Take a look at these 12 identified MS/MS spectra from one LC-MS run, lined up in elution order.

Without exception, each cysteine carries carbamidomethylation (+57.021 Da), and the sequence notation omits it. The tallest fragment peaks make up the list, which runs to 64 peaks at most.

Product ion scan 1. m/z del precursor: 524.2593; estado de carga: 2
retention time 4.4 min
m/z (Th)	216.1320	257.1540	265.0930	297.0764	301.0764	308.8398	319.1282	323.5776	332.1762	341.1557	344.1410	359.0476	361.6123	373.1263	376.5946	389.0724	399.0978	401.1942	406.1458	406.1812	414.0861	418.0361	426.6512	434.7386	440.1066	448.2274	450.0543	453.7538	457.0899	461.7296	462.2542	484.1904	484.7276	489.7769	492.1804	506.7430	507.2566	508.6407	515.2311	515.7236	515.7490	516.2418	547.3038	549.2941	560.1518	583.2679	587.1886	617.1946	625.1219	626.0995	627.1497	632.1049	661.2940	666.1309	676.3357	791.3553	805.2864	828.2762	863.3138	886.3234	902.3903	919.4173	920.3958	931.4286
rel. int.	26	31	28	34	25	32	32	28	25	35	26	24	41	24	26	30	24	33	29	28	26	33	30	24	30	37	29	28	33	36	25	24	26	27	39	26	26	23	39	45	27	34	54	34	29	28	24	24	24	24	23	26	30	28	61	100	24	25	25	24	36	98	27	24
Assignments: 448.23 y3 +ICR, 547.30 y4 +V, 676.34 y5 +E, 919.42 y7 +QD, 902.39 y7-NH3, 583.27 b5-NH3, 515.75 precursor-NH3++
Proposed sequence: KQDEVICR [0.95]
Monoisotopic mass: 1046.5179 Da
Explained intensity: 17%
Measured neutral mass: 1046.504 Da

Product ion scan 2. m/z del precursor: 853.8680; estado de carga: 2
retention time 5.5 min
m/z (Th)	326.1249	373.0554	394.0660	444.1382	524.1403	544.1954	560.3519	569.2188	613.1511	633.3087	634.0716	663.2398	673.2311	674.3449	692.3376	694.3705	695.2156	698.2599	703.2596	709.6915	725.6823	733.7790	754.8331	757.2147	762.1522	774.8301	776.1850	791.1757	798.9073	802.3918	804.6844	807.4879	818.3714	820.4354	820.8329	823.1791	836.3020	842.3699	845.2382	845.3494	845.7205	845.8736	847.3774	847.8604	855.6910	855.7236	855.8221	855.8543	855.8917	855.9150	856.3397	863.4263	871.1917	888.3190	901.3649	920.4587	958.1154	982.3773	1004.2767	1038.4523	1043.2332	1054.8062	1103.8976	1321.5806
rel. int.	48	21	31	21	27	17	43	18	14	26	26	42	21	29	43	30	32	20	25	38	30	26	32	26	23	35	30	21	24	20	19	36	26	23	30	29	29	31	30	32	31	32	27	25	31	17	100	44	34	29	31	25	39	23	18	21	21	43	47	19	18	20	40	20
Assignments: 920.46 y8, 544.20 b5, 673.23 b6 +E, 888.32 b8 +NT, 674.34 y6-NH3, 802.39 y7-NH3, 845.35 precursor-NH3++
Proposed sequence: GQNDEENTQETSQVK [0.90]
Monoisotopic mass: 1705.7391 Da
Explained intensity: 9%
Measured neutral mass: 1705.721 Da

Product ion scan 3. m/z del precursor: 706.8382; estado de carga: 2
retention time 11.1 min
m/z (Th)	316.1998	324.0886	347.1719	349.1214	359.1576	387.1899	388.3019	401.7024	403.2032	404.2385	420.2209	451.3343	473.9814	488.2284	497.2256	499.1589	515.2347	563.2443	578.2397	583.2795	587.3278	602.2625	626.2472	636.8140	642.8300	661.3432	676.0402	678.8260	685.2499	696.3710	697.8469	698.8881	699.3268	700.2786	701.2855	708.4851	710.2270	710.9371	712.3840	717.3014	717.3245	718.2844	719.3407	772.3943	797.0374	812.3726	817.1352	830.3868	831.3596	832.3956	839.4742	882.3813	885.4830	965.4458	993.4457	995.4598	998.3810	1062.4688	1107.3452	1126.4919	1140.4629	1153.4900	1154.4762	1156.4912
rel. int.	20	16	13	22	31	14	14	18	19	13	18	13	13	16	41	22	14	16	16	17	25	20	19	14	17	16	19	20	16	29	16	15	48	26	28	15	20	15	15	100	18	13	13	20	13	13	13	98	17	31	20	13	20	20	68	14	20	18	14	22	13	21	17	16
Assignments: 420.22 y3 +CIK, 583.28 y4 +Y, 696.37 y5 +I, 387.19 b3 +RTE, 717.30 b6 +SQD, 359.16 b6++, 830.39 b7 +I, 993.45 b8 +Y, 497.23 b8++, 1153.49 b9 +C, 403.20 y3-NH3, 700.28 b6-NH3, 812.37 b7-H2O, 488.23 b8-H2O++, 697.85 precursor-H2O++
Proposed sequence: RTESQDIYCIK [0.90]
Monoisotopic mass: 1411.6766 Da
Explained intensity: 38%
Measured neutral mass: 1411.662 Da

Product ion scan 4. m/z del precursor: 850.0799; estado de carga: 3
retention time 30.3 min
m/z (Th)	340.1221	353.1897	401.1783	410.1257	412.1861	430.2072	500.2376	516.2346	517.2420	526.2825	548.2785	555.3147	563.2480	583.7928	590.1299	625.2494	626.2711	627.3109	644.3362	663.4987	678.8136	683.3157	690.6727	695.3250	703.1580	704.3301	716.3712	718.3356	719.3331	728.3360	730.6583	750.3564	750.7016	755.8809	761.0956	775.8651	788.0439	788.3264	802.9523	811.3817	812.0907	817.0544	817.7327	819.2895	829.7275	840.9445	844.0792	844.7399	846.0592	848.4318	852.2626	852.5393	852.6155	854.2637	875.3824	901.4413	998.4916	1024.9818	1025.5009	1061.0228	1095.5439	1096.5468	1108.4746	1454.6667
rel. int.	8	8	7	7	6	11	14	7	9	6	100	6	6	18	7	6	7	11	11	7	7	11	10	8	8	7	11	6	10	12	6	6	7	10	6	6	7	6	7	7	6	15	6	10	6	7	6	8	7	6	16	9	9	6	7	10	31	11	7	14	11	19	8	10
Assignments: 516.23 y4, 644.34 y5 +K, 901.44 y7 +WA, 998.49 y8 +P, 1095.54 y9 +P, 548.28 y9++, 583.79 y10++ +A, 627.31 y11++ +S, 755.88 y14++ +SGL, 1024.98 y18++, 788.04 y21+++ +NQA, 817.05 y22+++ +S, 500.24 b5, 788.33 b7 +CQ, 563.25 b10++ +HLS, 775.87 b15++, 401.18 y3-H2O, 1108.47 b10-NH3, 683.32 b13-NH3++, 718.34 b14-H2O++, 844.08 precursor-H2O+++
Proposed sequence: VSNQACQHLSGLSAPPWAKPEDR [0.99]
Monoisotopic mass: 2547.2289 Da
Explained intensity: 47%
Measured neutral mass: 2547.218 Da

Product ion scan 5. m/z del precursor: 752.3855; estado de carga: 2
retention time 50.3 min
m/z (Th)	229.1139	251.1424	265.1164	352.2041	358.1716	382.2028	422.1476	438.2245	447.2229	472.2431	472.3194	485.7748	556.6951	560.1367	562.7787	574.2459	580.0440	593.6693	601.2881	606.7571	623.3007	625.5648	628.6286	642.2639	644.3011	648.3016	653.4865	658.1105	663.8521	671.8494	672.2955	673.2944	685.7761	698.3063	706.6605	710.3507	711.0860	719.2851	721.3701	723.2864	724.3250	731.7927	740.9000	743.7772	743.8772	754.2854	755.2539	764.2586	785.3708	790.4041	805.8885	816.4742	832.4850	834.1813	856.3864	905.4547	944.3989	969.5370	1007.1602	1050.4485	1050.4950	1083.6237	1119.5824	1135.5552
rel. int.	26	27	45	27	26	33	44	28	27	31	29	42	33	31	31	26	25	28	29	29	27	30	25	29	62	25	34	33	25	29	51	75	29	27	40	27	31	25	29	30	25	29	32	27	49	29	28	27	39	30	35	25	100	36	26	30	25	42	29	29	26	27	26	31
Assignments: 832.49 y7, 969.54 y8 +H, 422.15 b3 +YEE, 672.30 b5 +IH, 785.37 b6 +L, 265.12 a2, 743.88 precursor-NH3++
Proposed sequence: YEEIHLPQFSLK [0.90]
Monoisotopic mass: 1502.7769 Da
Explained intensity: 18%
Measured neutral mass: 1502.756 Da

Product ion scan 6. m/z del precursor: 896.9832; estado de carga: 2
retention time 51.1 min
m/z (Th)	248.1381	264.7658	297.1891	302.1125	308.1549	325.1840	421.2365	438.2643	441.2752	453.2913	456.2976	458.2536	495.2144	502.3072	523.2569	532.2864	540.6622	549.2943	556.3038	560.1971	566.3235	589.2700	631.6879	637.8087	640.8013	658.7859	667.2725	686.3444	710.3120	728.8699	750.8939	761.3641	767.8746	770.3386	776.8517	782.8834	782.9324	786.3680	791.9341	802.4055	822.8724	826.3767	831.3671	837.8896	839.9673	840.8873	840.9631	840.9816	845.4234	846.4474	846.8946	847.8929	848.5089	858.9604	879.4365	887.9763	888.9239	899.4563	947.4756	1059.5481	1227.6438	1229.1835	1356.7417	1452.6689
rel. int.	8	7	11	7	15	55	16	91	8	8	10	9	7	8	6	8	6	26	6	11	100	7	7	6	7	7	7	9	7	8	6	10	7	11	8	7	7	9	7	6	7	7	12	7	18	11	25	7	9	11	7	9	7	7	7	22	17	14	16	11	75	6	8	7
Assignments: 845.42 y8, 1059.55 y10 +LT, 1227.64 y12 +PA, 839.97 y16++, 325.18 b3 +NPL, 438.26 b4 +L, 566.32 b5 +Q, 556.30 y5-H2O, 782.93 y15-NH3++, 308.15 b3-NH3, 421.24 b4-NH3, 549.29 b5-NH3, 297.19 a3, 887.98 precursor-H2O++
Proposed sequence: NPLLQPALTGDVEGLQK [0.90]
Monoisotopic mass: 1791.9731 Da
Explained intensity: 52%
Measured neutral mass: 1791.952 Da

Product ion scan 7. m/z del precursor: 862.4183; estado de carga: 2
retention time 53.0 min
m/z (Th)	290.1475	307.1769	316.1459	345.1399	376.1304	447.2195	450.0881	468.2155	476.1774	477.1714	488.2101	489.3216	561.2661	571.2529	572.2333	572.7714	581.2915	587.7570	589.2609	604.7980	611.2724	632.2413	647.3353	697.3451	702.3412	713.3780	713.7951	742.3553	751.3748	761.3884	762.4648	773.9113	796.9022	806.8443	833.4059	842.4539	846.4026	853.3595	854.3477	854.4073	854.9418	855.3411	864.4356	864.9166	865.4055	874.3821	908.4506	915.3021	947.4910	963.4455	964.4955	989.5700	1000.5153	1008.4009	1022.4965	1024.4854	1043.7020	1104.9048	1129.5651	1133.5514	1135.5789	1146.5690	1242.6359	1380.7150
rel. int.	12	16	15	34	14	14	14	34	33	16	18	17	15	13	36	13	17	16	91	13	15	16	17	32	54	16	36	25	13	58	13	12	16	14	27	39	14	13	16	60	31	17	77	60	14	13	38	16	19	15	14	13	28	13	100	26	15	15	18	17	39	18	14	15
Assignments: 647.34 y6, 761.39 y7 +N, 908.45 y8 +F, 1022.50 y9 +N, 1135.58 y10 +L, 345.14 b3 +TNE, 476.18 b4 +M, 589.26 b5 +L, 702.34 b6 +L, 963.45 b8 +NF, 571.25 b5-H2O, 572.23 b5-NH3, 561.27 a5, 488.21 internal-NEML
Proposed sequence: TNEMLLNFNNLSSAR [0.99]
Monoisotopic mass: 1722.8359 Da
Explained intensity: 35%
Measured neutral mass: 1722.822 Da

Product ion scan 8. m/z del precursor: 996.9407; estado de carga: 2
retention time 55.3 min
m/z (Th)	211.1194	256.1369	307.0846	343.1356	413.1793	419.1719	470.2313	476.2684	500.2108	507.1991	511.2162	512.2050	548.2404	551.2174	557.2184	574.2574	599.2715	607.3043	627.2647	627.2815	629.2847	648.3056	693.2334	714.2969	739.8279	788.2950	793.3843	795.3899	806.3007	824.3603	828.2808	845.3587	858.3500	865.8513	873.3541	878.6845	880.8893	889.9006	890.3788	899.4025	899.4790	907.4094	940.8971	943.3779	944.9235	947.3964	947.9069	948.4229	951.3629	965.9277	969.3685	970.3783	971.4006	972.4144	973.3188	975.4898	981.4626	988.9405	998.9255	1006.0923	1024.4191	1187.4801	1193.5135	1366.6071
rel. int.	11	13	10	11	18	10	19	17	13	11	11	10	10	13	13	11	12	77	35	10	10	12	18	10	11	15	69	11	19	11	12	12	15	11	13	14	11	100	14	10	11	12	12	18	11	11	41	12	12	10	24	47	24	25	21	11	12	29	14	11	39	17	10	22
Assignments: 476.27 y4, 607.30 y5 +M, 793.38 y6 +W, 1366.61 y11, 889.90 y14++ +PWE, 947.40 y15++ +D, 627.28 b5, 714.30 b6 +S, 971.40 b8 +EQ, 739.83 y12-NH3++, 880.89 y14-H2O++, 413.18 internal-PWE, 500.21 internal-PWES
Proposed sequence: VDPWESEQTQWMETVK [0.90]
Monoisotopic mass: 1991.8935 Da
Explained intensity: 33%
Measured neutral mass: 1991.867 Da

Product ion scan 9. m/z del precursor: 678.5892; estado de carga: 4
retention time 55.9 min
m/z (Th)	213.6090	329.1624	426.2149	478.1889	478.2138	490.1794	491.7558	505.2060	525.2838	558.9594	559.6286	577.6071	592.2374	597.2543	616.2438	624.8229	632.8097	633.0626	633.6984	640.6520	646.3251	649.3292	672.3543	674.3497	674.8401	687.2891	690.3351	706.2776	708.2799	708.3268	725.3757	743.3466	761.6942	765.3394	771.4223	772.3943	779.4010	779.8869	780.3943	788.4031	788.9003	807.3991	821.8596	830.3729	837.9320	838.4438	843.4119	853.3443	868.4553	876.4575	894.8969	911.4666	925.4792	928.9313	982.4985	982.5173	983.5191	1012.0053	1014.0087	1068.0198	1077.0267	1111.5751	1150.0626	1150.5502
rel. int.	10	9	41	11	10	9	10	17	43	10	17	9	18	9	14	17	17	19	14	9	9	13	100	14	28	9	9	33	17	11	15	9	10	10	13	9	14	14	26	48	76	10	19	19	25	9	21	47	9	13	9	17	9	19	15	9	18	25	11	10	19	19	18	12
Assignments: 426.21 y3 +NHR, 213.61 y3++, 525.28 y4 +V, 672.35 y5 +F, 771.42 y6 +V, 868.46 y7 +P, 925.48 y8 +G, 982.52 y9 +G, 491.76 y9++, 674.84 y12++ +THQ, 788.40 y14++ +QV, 837.93 y15++ +V, 558.96 y15+++, 911.47 y16++ +F, 1012.01 y18++ +SN, 1150.06 y20++ +FE, 779.40 y14-H2O++, 779.89 y14-NH3++, 1068.02 y19-NH3++, 478.19 internal-FESN, 505.21 internal-PMFE, 592.24 internal-PMFES, 706.28 internal-PMFESN, 780.39 y14-NH3++ 13C, 788.90 y14++ 13C
Proposed sequence: ALPMFESNFVQVTHQGGPVFVNHR [0.90]
Monoisotopic mass: 2710.3438 Da
Explained intensity: 54%
Measured neutral mass: 2710.328 Da

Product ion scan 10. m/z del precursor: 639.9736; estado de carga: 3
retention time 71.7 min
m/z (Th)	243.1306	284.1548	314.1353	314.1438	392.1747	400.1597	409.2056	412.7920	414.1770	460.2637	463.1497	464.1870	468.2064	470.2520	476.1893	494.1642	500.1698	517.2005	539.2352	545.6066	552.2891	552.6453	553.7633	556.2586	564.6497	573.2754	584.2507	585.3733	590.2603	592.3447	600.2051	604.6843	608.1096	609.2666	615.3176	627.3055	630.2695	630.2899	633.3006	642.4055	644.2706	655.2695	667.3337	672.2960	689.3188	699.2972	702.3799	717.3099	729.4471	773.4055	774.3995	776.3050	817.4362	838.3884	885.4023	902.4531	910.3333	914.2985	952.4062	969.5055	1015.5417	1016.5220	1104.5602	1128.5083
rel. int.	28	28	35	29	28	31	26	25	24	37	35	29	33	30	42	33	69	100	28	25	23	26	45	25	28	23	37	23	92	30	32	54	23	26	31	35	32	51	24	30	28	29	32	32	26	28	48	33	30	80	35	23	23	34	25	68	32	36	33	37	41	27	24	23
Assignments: 702.38 y6, 773.41 y7 +A, 902.45 y8 +E, 1015.54 y9 +L, 517.20 b4, 630.29 b5 +L, 717.31 b6 +S, 500.17 b4-NH3, 699.30 b6-H2O, 885.40 b7-H2O, 1128.51 b9-NH3, 314.14 internal-ANQ
Proposed sequence: CNELLSWLEANQLAEK [0.90]
Monoisotopic mass: 1916.9302 Da
Explained intensity: 27%
Measured neutral mass: 1916.899 Da

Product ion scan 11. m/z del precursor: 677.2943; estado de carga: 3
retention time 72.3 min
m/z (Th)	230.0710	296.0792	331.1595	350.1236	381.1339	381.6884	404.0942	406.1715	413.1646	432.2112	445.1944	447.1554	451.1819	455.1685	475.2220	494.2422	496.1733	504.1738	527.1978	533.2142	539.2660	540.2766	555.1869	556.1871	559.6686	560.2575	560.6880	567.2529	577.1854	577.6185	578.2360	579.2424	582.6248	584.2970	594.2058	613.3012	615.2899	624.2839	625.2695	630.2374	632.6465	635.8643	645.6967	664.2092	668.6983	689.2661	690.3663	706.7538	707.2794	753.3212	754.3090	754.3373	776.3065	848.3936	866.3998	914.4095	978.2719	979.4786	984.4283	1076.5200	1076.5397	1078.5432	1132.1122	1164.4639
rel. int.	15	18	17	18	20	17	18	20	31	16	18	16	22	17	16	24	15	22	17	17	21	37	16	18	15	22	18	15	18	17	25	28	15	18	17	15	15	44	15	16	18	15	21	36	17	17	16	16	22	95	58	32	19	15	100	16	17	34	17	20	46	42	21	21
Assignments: 624.28 y5, 753.32 y6 +E, 866.40 y7 +L, 979.48 y8 +L, 1076.54 y9 +P, 578.24 b5, 707.28 b6 +E, 1164.46 b10, 475.22 y4-H2O, 848.39 y7-H2O, 689.27 b6-H2O, 776.31 b7-H2O
Proposed sequence: IDDFSESCPLLEMMTNK [0.90]
Monoisotopic mass: 2028.8843 Da
Explained intensity: 30%
Measured neutral mass: 2028.861 Da

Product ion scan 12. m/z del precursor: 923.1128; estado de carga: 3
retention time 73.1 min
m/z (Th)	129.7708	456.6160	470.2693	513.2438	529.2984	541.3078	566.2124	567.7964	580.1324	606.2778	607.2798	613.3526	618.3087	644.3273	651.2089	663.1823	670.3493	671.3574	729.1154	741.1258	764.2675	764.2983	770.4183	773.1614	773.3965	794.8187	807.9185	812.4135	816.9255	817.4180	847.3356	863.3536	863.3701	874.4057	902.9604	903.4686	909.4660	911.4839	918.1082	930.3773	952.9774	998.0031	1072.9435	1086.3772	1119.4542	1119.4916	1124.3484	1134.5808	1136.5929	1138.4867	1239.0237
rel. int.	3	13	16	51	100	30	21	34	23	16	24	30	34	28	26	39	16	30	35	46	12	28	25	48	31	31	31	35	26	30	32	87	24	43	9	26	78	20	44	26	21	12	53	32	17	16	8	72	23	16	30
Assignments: 529.30 y5, 644.33 y6 +D, 812.41 y8 +PA, 909.47 y9 +P, 1134.58 y11 +PQ, 567.80 y11++, 618.31 y12++ +T, 952.98 y18++, 651.21 b5, 764.30 b6 +L, 863.37 b7 +V, 807.92 y15-NH3++, 1119.49 b10-NH3, 513.24 internal-WTPQ, 606.28 internal-PQPPAD
Proposed sequence: DFCNNLVTTAPLWTPQPPADPGSLR [0.90]
Monoisotopic mass: 2766.3435 Da
Explained intensity: 37%
Measured neutral mass: 2766.317 Da

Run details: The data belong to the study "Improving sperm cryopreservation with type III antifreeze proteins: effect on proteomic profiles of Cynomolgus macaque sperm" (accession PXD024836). Sample details: organism: Macaca fascicularis; material: sperm. Cleaved with trypsin. The mass spectrometer used for acquisition was timsTOF Pro.